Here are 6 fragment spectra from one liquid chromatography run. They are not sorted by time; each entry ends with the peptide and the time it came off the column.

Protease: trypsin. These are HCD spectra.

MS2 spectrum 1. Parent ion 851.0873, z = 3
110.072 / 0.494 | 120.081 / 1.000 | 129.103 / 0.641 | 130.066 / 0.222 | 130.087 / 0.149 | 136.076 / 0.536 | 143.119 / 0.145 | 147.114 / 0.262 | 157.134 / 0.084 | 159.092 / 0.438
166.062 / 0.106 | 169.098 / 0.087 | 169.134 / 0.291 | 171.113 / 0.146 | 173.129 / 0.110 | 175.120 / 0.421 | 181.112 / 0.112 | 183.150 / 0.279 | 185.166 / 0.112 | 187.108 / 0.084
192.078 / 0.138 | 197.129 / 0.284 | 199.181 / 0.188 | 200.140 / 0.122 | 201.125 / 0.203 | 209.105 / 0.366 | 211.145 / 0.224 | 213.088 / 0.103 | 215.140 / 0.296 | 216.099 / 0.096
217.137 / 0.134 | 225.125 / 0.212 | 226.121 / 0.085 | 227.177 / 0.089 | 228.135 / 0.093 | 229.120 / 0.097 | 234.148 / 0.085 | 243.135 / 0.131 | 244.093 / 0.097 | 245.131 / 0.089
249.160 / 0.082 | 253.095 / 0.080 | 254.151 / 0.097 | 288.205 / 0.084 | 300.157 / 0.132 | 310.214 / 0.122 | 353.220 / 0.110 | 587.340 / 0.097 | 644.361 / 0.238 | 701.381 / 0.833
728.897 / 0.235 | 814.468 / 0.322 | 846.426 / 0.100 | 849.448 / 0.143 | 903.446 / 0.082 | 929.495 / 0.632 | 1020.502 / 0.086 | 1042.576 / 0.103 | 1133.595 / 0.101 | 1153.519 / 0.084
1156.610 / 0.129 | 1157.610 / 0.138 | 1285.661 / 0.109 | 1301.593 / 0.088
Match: VSSSSGISFEDGIENIDIGGPAMIR [0.99]
Labelled peaks: 120.081 -> Imm-F, 169.098 -> b2-H2O, 175.120 -> y1, 187.108 -> b2, 226.121 -> internal-GPA, 228.135 -> internal-IGG, 288.205 -> y2, 300.157 -> internal-GIE, 587.340 -> y5, 644.361 -> y6, 701.381 -> y7, 814.468 -> y8, 929.495 -> y9, 1042.576 -> y10, 1153.519 -> b12, 1156.610 -> y11, 1157.610 -> y11+i, 1285.661 -> y12
Eluted at 70.7 min

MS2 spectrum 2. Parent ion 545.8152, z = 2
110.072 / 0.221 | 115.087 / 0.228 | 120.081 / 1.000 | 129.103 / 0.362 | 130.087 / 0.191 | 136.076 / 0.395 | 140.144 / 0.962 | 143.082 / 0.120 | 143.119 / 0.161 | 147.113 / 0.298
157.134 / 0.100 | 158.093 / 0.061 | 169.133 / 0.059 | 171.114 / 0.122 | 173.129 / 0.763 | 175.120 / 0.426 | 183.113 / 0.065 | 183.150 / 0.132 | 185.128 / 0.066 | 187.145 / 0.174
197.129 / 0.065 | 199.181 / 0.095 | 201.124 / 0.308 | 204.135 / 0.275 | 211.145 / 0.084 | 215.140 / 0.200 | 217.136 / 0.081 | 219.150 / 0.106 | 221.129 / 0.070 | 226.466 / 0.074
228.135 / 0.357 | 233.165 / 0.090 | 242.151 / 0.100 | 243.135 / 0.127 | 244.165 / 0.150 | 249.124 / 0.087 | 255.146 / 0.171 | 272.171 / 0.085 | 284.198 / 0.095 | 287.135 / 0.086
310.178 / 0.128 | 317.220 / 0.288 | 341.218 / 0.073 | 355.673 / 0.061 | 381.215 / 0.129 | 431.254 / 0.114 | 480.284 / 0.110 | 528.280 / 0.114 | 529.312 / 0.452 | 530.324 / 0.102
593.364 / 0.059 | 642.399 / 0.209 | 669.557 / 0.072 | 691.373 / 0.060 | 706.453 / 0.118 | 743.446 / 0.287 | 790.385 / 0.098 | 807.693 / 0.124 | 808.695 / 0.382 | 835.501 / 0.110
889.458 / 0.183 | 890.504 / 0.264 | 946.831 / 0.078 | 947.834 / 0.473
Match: SLFTIGSLPR [0.99]
Labelled peaks: 120.081 -> Imm-F, 158.093 -> y1-NH3, 173.129 -> a2, 175.120 -> y1, 183.113 -> b2-H2O, 201.124 -> b2, 255.146 -> y2-NH3, 272.171 -> y2, 529.312 -> y5, 642.399 -> y6, 743.446 -> y7, 890.504 -> y8
Apparently also in the isolation window: AALELLVAYK, charge 2, m/z 545.83; its peaks: 143.082 -> b2, 147.113 -> y1, 310.178 -> y2, 381.215 -> y3, 480.284 -> y4, 706.453 -> y6, 835.501 -> y7
Eluted at 54.1 min

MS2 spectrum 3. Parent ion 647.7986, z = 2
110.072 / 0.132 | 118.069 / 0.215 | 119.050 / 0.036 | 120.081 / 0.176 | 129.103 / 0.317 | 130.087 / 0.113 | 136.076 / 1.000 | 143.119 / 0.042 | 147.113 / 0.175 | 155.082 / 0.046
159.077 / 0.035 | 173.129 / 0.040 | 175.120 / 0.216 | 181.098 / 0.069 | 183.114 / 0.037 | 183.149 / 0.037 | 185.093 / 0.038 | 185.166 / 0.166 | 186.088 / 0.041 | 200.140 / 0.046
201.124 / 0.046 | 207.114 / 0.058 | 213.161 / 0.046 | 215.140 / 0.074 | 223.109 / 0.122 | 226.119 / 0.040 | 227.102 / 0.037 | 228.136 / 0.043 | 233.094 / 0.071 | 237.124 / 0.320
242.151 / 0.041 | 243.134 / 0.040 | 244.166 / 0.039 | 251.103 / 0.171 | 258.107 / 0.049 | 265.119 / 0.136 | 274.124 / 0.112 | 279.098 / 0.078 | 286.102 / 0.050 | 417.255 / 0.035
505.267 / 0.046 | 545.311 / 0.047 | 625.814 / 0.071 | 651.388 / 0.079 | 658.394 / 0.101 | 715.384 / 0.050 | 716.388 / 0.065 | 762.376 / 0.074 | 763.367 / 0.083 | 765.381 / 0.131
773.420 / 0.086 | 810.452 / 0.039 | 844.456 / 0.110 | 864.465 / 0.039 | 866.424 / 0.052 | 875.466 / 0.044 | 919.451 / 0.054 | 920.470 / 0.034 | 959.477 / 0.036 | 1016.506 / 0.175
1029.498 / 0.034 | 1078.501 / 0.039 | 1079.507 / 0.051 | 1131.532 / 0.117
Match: YDGDADLQLER [0.99]
Labelled peaks: 136.076 -> Imm-Y, 175.120 -> y1, 251.103 -> a2, 279.098 -> b2, 545.311 -> y4, 658.394 -> y5, 773.420 -> y6, 844.456 -> y7, 959.477 -> y8, 1016.506 -> y9, 1131.532 -> y10
Eluted at 33.5 min

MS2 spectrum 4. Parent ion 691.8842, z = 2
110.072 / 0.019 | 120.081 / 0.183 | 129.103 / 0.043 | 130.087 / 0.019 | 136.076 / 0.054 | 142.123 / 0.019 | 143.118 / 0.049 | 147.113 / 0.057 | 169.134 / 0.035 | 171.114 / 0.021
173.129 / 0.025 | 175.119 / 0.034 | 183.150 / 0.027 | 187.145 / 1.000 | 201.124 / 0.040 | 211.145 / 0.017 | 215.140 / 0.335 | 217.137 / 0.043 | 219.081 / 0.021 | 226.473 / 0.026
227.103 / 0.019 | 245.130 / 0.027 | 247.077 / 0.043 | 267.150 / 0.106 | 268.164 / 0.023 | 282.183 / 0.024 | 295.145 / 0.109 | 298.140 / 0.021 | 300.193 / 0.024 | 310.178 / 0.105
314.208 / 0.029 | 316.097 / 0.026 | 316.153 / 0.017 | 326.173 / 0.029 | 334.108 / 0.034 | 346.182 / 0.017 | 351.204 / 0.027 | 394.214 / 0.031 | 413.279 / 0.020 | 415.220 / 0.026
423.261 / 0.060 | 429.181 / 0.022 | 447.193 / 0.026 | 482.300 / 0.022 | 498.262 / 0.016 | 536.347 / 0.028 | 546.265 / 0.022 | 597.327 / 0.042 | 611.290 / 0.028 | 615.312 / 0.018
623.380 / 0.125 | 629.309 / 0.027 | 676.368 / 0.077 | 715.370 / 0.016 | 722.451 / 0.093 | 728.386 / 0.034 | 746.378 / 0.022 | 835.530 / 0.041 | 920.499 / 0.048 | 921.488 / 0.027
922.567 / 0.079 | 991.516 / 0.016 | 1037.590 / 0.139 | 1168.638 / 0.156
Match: TLMDSLVSLIYK [0.99]
Labelled peaks: 129.103 -> y1-H2O, 130.087 -> y1-NH3, 136.076 -> Imm-Y, 147.113 -> y1, 173.129 -> internal-SL-CO, 187.145 -> a2, 201.124 -> internal-SL, 215.140 -> b2, 219.081 -> internal-MD-CO, 247.077 -> internal-MD, 282.183 -> internal-SLV-H2O, 298.140 -> internal-DSL-H2O, 300.193 -> internal-SLV, 310.178 -> y2, 314.208 -> internal-SLI, 316.097 -> internal-MDS-H2O, 316.153 -> internal-DSL, 334.108 -> internal-MDS, 346.182 -> b3, 413.279 -> internal-LVSL, 415.220 -> internal-DSLV, 423.261 -> y3, 447.193 -> internal-LMDS, 536.347 -> y4, 623.380 -> y5, 722.451 -> y6, 835.530 -> y7, 922.567 -> y8, 1037.590 -> y9, 1168.638 -> y10
Eluted at 84.1 min

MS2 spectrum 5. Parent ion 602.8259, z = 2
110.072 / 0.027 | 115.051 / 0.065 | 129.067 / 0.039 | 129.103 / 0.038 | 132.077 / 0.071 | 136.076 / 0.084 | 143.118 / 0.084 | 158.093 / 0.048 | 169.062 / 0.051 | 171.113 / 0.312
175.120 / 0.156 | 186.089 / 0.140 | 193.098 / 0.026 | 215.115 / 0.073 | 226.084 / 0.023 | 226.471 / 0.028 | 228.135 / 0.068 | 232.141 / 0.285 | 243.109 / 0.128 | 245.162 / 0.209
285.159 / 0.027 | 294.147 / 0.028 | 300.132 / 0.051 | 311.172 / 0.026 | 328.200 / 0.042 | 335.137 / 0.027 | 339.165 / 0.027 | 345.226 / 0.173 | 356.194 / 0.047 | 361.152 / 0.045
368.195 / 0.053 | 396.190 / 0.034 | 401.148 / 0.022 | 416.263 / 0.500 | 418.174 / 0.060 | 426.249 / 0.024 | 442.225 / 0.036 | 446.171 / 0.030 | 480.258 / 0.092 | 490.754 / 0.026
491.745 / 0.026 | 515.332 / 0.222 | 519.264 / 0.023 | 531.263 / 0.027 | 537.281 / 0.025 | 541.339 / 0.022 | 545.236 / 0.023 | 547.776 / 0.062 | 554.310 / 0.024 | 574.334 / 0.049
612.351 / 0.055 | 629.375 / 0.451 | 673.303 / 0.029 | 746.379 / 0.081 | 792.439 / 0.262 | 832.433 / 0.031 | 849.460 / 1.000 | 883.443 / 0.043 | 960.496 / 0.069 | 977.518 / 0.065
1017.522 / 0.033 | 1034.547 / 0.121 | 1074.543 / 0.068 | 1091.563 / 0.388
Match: LGGQGYNVALGR [0.99]
Labelled peaks: 115.051 -> internal-GG, 136.076 -> Imm-Y, 143.118 -> a2, 158.093 -> y1-NH3, 171.113 -> b2, 175.120 -> y1, 186.089 -> internal-GQ, 215.115 -> y2-NH3, 228.135 -> b3, 232.141 -> y2, 243.109 -> internal-GGQ, 285.159 -> internal-NVA, 300.132 -> internal-GGQG, 328.200 -> y3-NH3, 335.137 -> internal-GYN, 339.165 -> b4-NH3, 345.226 -> y3, 356.194 -> b4, 396.190 -> b5-NH3, 416.263 -> y4, 515.332 -> y5, 612.351 -> y6-NH3, 629.375 -> y6, 673.303 -> b7-NH3, 792.439 -> y7, 832.433 -> y8-NH3, 849.460 -> y8, 960.496 -> y9-NH3, 977.518 -> y9, 1017.522 -> y10-NH3, 1034.547 -> y10, 1074.543 -> y11-NH3, 1091.563 -> y11
Eluted at 31.0 min

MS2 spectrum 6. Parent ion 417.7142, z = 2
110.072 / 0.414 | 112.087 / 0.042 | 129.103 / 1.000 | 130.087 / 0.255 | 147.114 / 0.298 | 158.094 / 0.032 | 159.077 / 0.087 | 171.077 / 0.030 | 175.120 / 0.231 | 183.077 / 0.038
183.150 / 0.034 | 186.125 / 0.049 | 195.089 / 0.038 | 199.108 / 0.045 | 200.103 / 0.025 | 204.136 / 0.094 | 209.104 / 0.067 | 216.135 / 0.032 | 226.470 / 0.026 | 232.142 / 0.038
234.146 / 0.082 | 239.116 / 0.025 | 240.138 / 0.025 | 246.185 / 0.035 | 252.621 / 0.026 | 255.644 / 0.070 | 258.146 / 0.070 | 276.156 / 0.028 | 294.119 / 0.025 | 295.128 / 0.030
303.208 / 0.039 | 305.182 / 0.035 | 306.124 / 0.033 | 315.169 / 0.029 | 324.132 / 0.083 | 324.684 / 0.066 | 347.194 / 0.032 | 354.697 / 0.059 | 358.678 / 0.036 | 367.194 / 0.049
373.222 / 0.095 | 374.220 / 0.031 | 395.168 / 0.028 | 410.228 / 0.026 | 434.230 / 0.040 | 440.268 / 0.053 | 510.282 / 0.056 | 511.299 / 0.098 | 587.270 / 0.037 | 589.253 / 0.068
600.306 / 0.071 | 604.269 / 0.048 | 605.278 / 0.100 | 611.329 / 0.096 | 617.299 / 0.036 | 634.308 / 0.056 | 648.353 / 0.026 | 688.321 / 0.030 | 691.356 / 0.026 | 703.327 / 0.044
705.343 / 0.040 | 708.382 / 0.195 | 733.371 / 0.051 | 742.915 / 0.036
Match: DAHAHGVK [0.99]
Labelled peaks: 110.072 -> Imm-H, 129.103 -> y1-H2O, 130.087 -> y1-NH3, 147.114 -> y1, 159.077 -> a2, 246.185 -> y2, 295.128 -> b6^2, 303.208 -> y3, 306.124 -> b3-H2O, 324.132 -> b3, 324.684 -> y6^2, 395.168 -> b4, 440.268 -> y4, 511.299 -> y5, 589.253 -> b6, 648.353 -> y6, 688.321 -> b7
Eluted at 0.6 min